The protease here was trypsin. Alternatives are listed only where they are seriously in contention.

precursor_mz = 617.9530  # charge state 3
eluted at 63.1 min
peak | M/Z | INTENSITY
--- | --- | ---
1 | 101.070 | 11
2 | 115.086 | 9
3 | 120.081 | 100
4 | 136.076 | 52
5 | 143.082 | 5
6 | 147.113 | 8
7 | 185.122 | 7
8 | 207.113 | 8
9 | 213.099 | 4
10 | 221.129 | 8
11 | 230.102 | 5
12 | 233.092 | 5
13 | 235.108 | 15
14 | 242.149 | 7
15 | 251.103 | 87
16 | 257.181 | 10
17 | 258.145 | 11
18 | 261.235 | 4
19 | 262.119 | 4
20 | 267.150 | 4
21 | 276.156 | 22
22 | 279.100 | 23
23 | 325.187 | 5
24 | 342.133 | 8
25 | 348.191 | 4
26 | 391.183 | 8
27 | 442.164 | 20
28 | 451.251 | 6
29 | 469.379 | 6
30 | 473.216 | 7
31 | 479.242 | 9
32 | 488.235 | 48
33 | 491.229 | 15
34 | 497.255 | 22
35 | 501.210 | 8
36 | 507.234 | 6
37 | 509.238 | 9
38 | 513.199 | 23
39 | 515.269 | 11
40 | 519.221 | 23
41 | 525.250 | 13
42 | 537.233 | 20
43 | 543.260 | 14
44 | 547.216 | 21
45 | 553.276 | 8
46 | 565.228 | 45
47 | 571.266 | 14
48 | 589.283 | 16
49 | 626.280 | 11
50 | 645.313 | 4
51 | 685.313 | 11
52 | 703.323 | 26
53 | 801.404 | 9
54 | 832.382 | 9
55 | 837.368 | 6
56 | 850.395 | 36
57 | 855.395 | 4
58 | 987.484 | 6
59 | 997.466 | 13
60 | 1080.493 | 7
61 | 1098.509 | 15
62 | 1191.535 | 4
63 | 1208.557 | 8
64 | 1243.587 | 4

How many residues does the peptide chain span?
The peptide has 15 residues.

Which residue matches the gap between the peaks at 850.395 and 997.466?
Between the peaks lies a gap of 147.071, matching phenylalanine (F), for which the residue mass is 147.068.

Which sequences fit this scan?
DYYALQTFFNTPN(+0.98)EK (99%)

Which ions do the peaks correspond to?
imm(Q) 101.070 | imm(F) 120.081 | imm(Y) 136.076 | y1 147.113 | int(YA-28) 207.113 | int(YA) 235.108 | int(LQ) 242.149 | a2 251.103 | y2-18 258.145 | int(FN) 262.119 | y2 276.156 | b2 279.100 | int(YAL) 348.191 | y3 391.183 | b3 442.164 | y4 488.235 | b4 513.199 | y5-18 571.266 | y5 589.283 | b5 626.280 | y6-18 685.313 | y6 703.323 | y7-18 832.382 | b7-18 837.368 | y7 850.395 | b7 855.395 | y8 997.466 | y9-18 1080.493 | y9 1098.509 | y10-18 1208.557